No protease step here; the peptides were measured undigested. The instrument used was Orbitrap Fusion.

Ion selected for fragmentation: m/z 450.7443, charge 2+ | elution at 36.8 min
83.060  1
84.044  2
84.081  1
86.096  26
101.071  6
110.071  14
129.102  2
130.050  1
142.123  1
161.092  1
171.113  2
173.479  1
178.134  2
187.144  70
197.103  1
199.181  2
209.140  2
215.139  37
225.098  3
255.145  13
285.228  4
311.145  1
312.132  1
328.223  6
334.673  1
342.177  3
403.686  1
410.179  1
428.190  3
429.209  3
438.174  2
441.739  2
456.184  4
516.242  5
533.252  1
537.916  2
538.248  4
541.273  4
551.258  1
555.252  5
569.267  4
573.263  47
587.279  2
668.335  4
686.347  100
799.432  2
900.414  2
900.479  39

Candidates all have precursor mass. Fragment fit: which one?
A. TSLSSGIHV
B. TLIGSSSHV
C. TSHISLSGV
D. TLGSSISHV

Option B. Matches (b and y ions) = 3 for A, 9 for B, 1 for C and 5 for D.

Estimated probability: 99%
Identified fragments:
Imm-L/I 86.096
Imm-H 110.071
int(IG) 171.113
a2 187.144
int(SH-CO) 197.103
b2 215.139
int(SH) 225.098
y2 255.145
int(SSH) 312.132
b3 328.223
y7-H2O++ 334.673
y3 342.177
y4 429.209
parent-H2O++ 441.739
y5 516.242
y6-H2O 555.252
y6 573.263
y7-H2O 668.335
y7 686.347
y8 799.432
parent 900.479